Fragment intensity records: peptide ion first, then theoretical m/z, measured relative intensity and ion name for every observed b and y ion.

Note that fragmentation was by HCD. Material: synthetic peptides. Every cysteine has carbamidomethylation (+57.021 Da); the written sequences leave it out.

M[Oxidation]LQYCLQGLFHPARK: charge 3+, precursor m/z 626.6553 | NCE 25
mz[147.1128]=0.8 <y1>
mz[261.1267]=27.6 <b2>
mz[304.6850]=3.0 <y5²⁺>
mz[378.2192]=1.3 <y6²⁺>
mz[389.1853]=26.2 <b3>
mz[463.2720]=10.1 <y8²⁺>
mz[471.3038]=13.8 <y4>
mz[527.3013]=6.7 <y9²⁺>
mz[552.2487]=4.1 <b4>
mz[583.8433]=12.5 <y10²⁺>
mz[608.3627]=6.5 <y5>
mz[663.8586]=35.8 <y11²⁺>
mz[704.3311]=3.1 <b11²⁺>
mz[745.3903]=100.0 <y12²⁺>
mz[755.4311]=3.6 <y6>
mz[809.4196]=99.8 <y13²⁺>
mz[825.3633]=1.2 <b6>
mz[865.9616]=15.1 <y14²⁺>
mz[925.5366]=4.0 <y8>
mz[1010.4434]=1.3 <b8>

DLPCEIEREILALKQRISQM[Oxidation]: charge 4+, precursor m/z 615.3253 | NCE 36
mz[166.0532]=20.3 <y1>
mz[229.1183]=24.5 <b2>
mz[294.1118]=2.6 <y2>
mz[326.1711]=1.6 <b3>
mz[381.1439]=3.0 <y3>
mz[453.7449]=5.4 <y7²⁺>
mz[494.2279]=1.0 <y4>
mz[510.2870]=4.2 <y8²⁺>
mz[534.6434]=1.1 <y13³⁺>
mz[545.8055]=3.3 <y9²⁺>
mz[577.6576]=0.9 <y14³⁺>
mz[602.3475]=2.0 <y10²⁺>
mz[615.3522]=18.5 <y15³⁺>
mz[650.3290]=3.6 <y5>
mz[658.3665]=6.1 <y16³⁺>
mz[658.8896]=1.2 <y11²⁺>
mz[711.7100]=19.3 <y17³⁺>
mz[720.3636]=1.3 <b12²⁺>
mz[722.3964]=1.2 <b18³⁺>
mz[723.4109]=18.1 <y12²⁺>
mz[744.0609]=100.0 <y18³⁺>
mz[778.3876]=11.3 <y6>
mz[801.4614]=1.4 <y13²⁺>
mz[906.4825]=6.6 <y7>
mz[922.5248]=1.4 <y15²⁺>
mz[987.0460]=2.9 <y16²⁺>
mz[1019.5667]=3.2 <y8>
mz[1067.0614]=3.6 <y17²⁺>
mz[1090.6038]=1.3 <y9>

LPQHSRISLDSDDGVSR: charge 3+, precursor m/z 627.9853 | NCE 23
mz[175.1190]=7.3 <y1>
mz[211.1441]=23.5 <b2>
mz[339.2027]=8.7 <b3>
mz[360.2010]=11.2 <b6²⁺>
mz[416.7430]=18.9 <b7²⁺>
mz[418.2408]=39.7 <y4>
mz[460.2591]=22.6 <b8²⁺>
mz[476.2616]=10.7 <b4>
mz[516.8011]=25.5 <b9²⁺>
mz[533.2678]=12.4 <y5>
mz[574.3146]=62.1 <b10²⁺>
mz[617.8306]=7.9 <b11²⁺>
mz[648.2947]=8.5 <y6>
mz[660.3311]=9.1 <y12²⁺>
mz[675.3441]=36.8 <b12²⁺>
mz[703.8472]=53.2 <y13²⁺>
mz[732.8575]=31.0 <b13²⁺>
mz[735.3268]=44.5 <y7>
mz[772.3766]=99.8 <y14²⁺>
mz[836.4059]=100.0 <y15²⁺>
mz[850.3537]=33.3 <y8>
mz[884.9323]=44.2 <y16²⁺>
mz[963.4378]=10.0 <y9>

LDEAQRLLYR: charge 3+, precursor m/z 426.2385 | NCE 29
mz[175.1190]=4.2 <y1>
mz[229.1183]=6.6 <b2>
mz[338.1823]=2.3 <y2>
mz[357.1825]=0.4 <b6²⁺>
mz[358.1609]=0.6 <b3>
mz[360.7294]=1.0 <y5²⁺>
mz[424.7587]=3.0 <y6²⁺>
mz[451.2664]=1.3 <y3>
mz[460.2773]=14.7 <y7²⁺>
mz[524.7985]=54.1 <y8²⁺>
mz[564.3504]=0.8 <y4>
mz[582.3120]=100.0 <y9²⁺>
mz[826.4418]=0.6 <b7>

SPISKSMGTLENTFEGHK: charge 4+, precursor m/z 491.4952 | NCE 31
mz[147.1128]=55.2 <y1>
mz[185.0921]=73.7 <b2>
mz[284.1717]=23.9 <y2>
mz[298.1761]=24.9 <b3>
mz[309.1557]=5.1 <y5²⁺>
mz[341.1932]=47.2 <y3>
mz[359.6796]=9.8 <y6²⁺>
mz[470.2358]=100.0 <y4>
mz[501.7681]=8.5 <b10²⁺>
mz[537.7643]=7.4 <y9²⁺>
mz[566.2894]=45.6 <b11²⁺>
mz[600.3351]=17.1 <b6>
mz[617.3042]=95.9 <y5>
mz[625.9805]=6.6 <y17³⁺>
mz[718.3519]=33.0 <y6>
mz[725.8352]=7.2 <y13²⁺>
mz[832.3948]=36.6 <y7>
mz[833.3987]=20.0 <y15²⁺>
mz[889.4448]=17.6 <b9>
mz[961.4374]=23.9 <y8>
mz[1002.5289]=6.0 <b10>
mz[1131.5714]=7.6 <b11>

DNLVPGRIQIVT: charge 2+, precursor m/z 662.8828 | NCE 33
mz[120.0655]=1.3 <y1>
mz[219.1339]=3.0 <y2>
mz[230.0771]=68.5 <b2>
mz[343.1612]=54.9 <b3>
mz[442.2296]=5.4 <b4>
mz[497.2774]=1.0 <b9²⁺>
mz[553.8195]=0.8 <b10²⁺>
mz[729.4617]=0.5 <y6>
mz[752.4050]=0.7 <b7>
mz[786.4832]=1.5 <y7>
mz[883.5359]=100.0 <y8>
mz[982.6044]=8.3 <y9>
mz[993.5476]=4.3 <b9>
mz[1095.6885]=1.1 <y10>
mz[1106.6317]=4.0 <b10>
mz[1205.7001]=0.4 <b11>

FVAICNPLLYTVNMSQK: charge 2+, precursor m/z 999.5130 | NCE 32
mz[147.1128]=6.2 <y1>
mz[247.1441]=83.5 <b2>
mz[275.1714]=6.0 <y2>
mz[318.1812]=100.0 <b3>
mz[362.2034]=15.7 <y3>
mz[431.2653]=8.1 <b4>
mz[493.2439]=9.0 <y4>
mz[607.2868]=42.1 <y5>
mz[706.3552]=22.9 <y6>
mz[807.4029]=40.3 <y7>
mz[970.4662]=56.6 <y8>
mz[1083.5503]=27.0 <y9>
mz[1293.6871]=60.4 <y11>
mz[1407.7301]=17.7 <y12>
mz[1567.7607]=17.0 <y13>

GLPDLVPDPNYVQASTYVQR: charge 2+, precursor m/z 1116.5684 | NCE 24
mz[171.1128]=0.5 <b2>
mz[175.1190]=2.0 <y1>
mz[268.1656]=0.2 <b3>
mz[303.1775]=3.2 <y2>
mz[383.1925]=5.0 <b4>
mz[402.2459]=2.7 <y3>
mz[496.2766]=33.9 <b5>
mz[565.3093]=2.2 <y4>
mz[595.3450]=97.9 <b6>
mz[666.3569]=1.5 <y5>
mz[692.3978]=1.9 <b7>
mz[713.3597]=6.1 <y12²⁺>
mz[753.3890]=4.2 <y6>
mz[770.8732]=0.8 <y13²⁺>
mz[807.4247]=2.4 <b8>
mz[819.3995]=44.5 <y14²⁺>
mz[824.4261]=4.0 <y7>
mz[868.9338]=8.8 <y15²⁺>
mz[904.4775]=0.3 <b9>
mz[925.4758]=1.4 <y16²⁺>
mz[952.4847]=6.4 <y8>
mz[1018.5204]=0.6 <b10>
mz[1031.5156]=28.1 <y18²⁺>
mz[1051.5531]=4.0 <y9>
mz[1088.0576]=0.3 <y19²⁺>
mz[1181.5837]=1.1 <b11>
mz[1214.6165]=1.7 <y10>
mz[1280.6521]=1.5 <b12>
mz[1328.6593]=0.6 <y11>
mz[1408.7107]=0.8 <b13>
mz[1425.7122]=23.6 <y12>
mz[1479.7478]=0.6 <b14>
mz[1540.7390]=1.8 <y13>
mz[1566.7799]=0.3 <b15>
mz[1637.7919]=100.0 <y14>
mz[1667.8275]=0.3 <b16>
mz[1736.8602]=5.3 <y15>
mz[1830.8909]=0.4 <b17>
mz[1849.9443]=0.4 <y16>
mz[1929.9592]=0.3 <b18>
mz[1964.9712]=0.3 <y17>

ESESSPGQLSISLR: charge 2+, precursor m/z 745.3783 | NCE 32
mz[175.1190]=6.7 <y1>
mz[217.0819]=14.8 <b2>
mz[288.2030]=3.0 <y2>
mz[346.1245]=5.7 <b3>
mz[375.2350]=16.1 <y3>
mz[408.7505]=0.7 <y7²⁺>
mz[433.1565]=1.5 <b4>
mz[437.2613]=0.1 <y8²⁺>
mz[485.7876]=27.4 <y9²⁺>
mz[488.3191]=6.8 <y4>
mz[520.1885]=1.3 <b5>
mz[529.3036]=4.6 <y10²⁺>
mz[575.3511]=24.5 <y5>
mz[674.2628]=0.2 <b7>
mz[688.4352]=18.2 <y6>
mz[802.3214]=0.5 <b8>
mz[816.4938]=5.6 <y7>
mz[873.5153]=13.0 <y8>
mz[915.4054]=0.2 <b9>
mz[970.5680]=100.0 <y9>
mz[1057.6000]=15.4 <y10>
mz[1144.6321]=14.4 <y11>
mz[1273.6747]=2.7 <y12>
mz[1360.7067]=0.3 <y13>

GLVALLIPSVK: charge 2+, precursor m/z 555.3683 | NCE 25
mz[147.1128]=6.2 <y1>
mz[171.1128]=32.9 <b2>
mz[270.1812]=41.9 <b3>
mz[341.2183]=36.6 <b4>
mz[385.2627]=15.3 <y7²⁺>
mz[430.2660]=58.1 <y4>
mz[454.3024]=31.1 <b5>
mz[470.3155]=15.3 <y9²⁺>
mz[543.3501]=53.6 <y5>
mz[567.3865]=31.5 <b6>
mz[656.4341]=87.2 <y6>
mz[680.4705]=6.7 <b7>
mz[769.5182]=74.9 <y7>
mz[840.5553]=100.0 <y8>
mz[939.6237]=8.5 <y9>

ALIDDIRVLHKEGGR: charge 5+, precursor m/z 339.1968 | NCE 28
mz[175.1190]=1.9 <y1>
mz[185.1284]=5.6 <b2>
mz[228.4576]=0.6 <y6³⁺>
mz[232.1404]=0.9 <y2>
mz[273.6534]=13.2 <y5²⁺>
mz[289.1619]=13.9 <y3>
mz[342.1828]=13.2 <y6²⁺>
mz[351.2088]=4.5 <y9³⁺>
mz[382.8925]=2.5 <b10³⁺>
mz[388.9035]=53.6 <y10³⁺>
mz[398.7249]=1.9 <y7²⁺>
mz[399.2294]=0.7 <b7²⁺>
mz[418.2045]=36.7 <y4>
mz[427.2458]=15.9 <y11³⁺>
mz[448.2591]=1.3 <y8²⁺>
mz[448.7636]=0.8 <b8²⁺>
mz[465.5881]=100.0 <y12³⁺>
mz[503.2828]=16.4 <y13³⁺>
mz[506.6193]=0.2 <b14³⁺>
mz[526.3096]=1.2 <y9²⁺>
mz[546.2994]=21.2 <y5>
mz[582.8516]=4.6 <y10²⁺>
mz[640.3651]=2.6 <y11²⁺>
mz[683.3583]=2.8 <y6>
mz[697.8786]=5.5 <y12²⁺>
mz[796.4424]=0.2 <y7>

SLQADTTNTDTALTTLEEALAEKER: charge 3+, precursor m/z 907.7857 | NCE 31
mz[175.1190]=35.4 <y1>
mz[201.1234]=75.2 <b2>
mz[304.1616]=17.5 <y2>
mz[329.1819]=79.4 <b3>
mz[400.2191]=31.4 <b4>
mz[408.7323]=2.8 <y7²⁺>
mz[432.2565]=31.0 <y3>
mz[515.2460]=11.6 <b5>
mz[561.2991]=28.0 <y4>
mz[594.3170]=6.5 <y10²⁺>
mz[616.2937]=15.1 <b6>
mz[632.3362]=63.1 <y5>
mz[644.8408]=10.6 <y11²⁺>
mz[695.3646]=16.8 <y12²⁺>
mz[717.3414]=9.1 <b7>
mz[745.4203]=43.6 <y6>
mz[751.9067]=10.8 <y13²⁺>
mz[787.4252]=13.8 <y14²⁺>
mz[816.4574]=56.2 <y7>
mz[837.9491]=27.3 <y15²⁺>
mz[895.4625]=20.3 <y16²⁺>
mz[945.5000]=55.4 <y8>
mz[945.9864]=29.0 <y17²⁺>
mz[1003.0078]=35.0 <y18²⁺>
mz[1053.5317]=37.4 <y19²⁺>
mz[1074.5426]=81.8 <y9>
mz[1104.0555]=28.8 <y20²⁺>
mz[1161.5690]=36.3 <y21²⁺>
mz[1187.6266]=51.6 <y10>
mz[1197.0875]=45.9 <y22²⁺>
mz[1261.1168]=8.0 <y23²⁺>
mz[1288.6743]=65.2 <y11>
mz[1389.7220]=100.0 <y12>
mz[1502.8060]=51.0 <y13>
mz[1573.8431]=24.5 <y14>
mz[1674.8909]=18.0 <y15>
mz[1789.9178]=13.4 <y16>

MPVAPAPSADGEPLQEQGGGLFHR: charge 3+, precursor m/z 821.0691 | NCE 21
mz[175.1190]=3.6 <y1>
mz[229.1005]=1.5 <b2>
mz[312.1779]=2.2 <y2>
mz[328.1689]=15.9 <b3>
mz[399.2061]=33.9 <b4>
mz[459.2463]=2.6 <y3>
mz[500.7516]=2.5 <y9²⁺>
mz[564.7809]=3.0 <y10²⁺>
mz[567.2960]=6.9 <b6>
mz[669.8493]=12.6 <y12²⁺>
mz[686.3733]=2.4 <y6>
mz[743.3947]=7.7 <y7>
mz[762.8813]=4.6 <y14²⁺>
mz[871.4533]=5.0 <y8>
mz[937.4448]=1.9 <b10>
mz[947.9557]=15.8 <y18²⁺>
mz[983.4743]=5.7 <y19²⁺>
mz[1000.4959]=5.0 <y9>
mz[1032.0007]=100.0 <y20²⁺>
mz[1067.5193]=20.4 <y21²⁺>
mz[1117.0535]=9.1 <y22²⁺>
mz[1123.5088]=14.3 <b12>
mz[1128.5544]=1.4 <y10>
mz[1144.0442]=2.1 <b23²⁺>
mz[1165.5798]=3.7 <y23²⁺>
mz[1333.6456]=2.1 <b14>
mz[1338.6913]=3.0 <y12>